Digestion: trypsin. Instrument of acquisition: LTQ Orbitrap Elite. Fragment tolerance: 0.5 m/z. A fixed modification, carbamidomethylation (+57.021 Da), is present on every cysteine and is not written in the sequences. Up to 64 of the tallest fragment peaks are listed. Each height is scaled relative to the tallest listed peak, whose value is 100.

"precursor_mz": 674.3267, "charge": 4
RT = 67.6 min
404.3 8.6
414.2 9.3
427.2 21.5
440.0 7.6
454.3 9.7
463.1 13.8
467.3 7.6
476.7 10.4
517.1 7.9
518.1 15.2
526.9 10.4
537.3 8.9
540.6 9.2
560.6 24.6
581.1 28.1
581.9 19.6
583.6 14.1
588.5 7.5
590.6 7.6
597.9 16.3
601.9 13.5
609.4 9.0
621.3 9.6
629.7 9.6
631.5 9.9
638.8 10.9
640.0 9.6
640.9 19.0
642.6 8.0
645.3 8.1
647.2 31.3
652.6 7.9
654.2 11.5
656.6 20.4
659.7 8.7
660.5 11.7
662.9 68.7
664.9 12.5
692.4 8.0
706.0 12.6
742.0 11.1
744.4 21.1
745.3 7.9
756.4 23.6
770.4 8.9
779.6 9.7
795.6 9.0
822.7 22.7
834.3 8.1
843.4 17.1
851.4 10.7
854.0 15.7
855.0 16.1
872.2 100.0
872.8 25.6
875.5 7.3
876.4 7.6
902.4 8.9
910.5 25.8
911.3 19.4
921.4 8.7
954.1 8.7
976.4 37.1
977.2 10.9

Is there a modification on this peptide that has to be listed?
Yes. Reportable: oxidation on M11.

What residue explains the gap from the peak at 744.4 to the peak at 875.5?
With a residue mass of 131.0, methionine (M) matches the gap of 131.1.

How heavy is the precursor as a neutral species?
In daltons, 2693.278, from (m/z − 1.00728) × 4.

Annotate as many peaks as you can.
y(6) at 744.4; y(7) +M at 875.5; y(11)++ at 692.4; y(13)++ +M[+15.9949]L at 822.7; y(14)++ +V at 872.2; y(16)+++ +PV at 647.2; b(7) at 756.4; b(12)++ at 656.6; b(15)++ +EHE at 854.0; b(16)++ +L at 910.5; b(17)++ +M at 976.4; y(6) isotope at 745.3

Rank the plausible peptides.
AAIRDDNPVVM[+15.9949]LEHELMYGETFK, 0.98

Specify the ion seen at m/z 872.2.
m/z 872.2 is labelled y(14)++, which refers to the last 14 residues (VMLEHELMYGETFK), charge 2+.

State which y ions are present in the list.
y6, y7, y11, y13, y14 and y16.

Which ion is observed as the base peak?
Peak m/z 872.2 -> y(14)++: the last 14 residues (VMLEHELMYGETFK), charge 2+.

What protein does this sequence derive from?
Pyruvate dehydrogenase E1 component subunit beta (Tb03.30P12.440, Q57ZD2), residues 179 to 201.